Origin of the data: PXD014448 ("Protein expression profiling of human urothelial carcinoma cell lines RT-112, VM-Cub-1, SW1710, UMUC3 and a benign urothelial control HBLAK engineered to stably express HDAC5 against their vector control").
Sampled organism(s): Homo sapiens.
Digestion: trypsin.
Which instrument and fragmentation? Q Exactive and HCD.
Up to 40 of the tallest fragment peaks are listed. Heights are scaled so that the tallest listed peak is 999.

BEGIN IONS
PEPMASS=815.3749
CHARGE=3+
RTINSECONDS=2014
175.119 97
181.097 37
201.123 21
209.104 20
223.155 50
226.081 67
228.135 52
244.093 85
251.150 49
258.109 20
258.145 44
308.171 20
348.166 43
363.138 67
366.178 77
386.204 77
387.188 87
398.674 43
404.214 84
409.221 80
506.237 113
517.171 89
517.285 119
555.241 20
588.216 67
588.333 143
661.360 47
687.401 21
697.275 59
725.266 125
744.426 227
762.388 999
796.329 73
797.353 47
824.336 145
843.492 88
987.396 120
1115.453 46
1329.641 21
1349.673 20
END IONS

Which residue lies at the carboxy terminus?
It is lysine (K).

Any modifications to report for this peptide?
Yes; trioxidation on C4.

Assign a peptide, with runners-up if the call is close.
HIDC(+47.98)AHVYQNENEVGVAIQEK, 0.90

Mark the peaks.
ion	m/z
y3	404.214
y5	588.333
y6	687.401
y7	744.426
y8	843.492
b2	251.150
b3	366.178
b4	517.171
b5	588.216
b6	725.266
b6++	363.138
b7	824.336
b8	987.396
b9	1115.453
y2-H2O	258.145
y3-H2O	386.204
y3-NH3	387.188
b3-H2O	348.166
a2	223.155
a6	697.275
int AH	209.104
int NE-H2O	226.081
int GVA	228.135
int NE	244.093
int QE	258.109
int AHV	308.171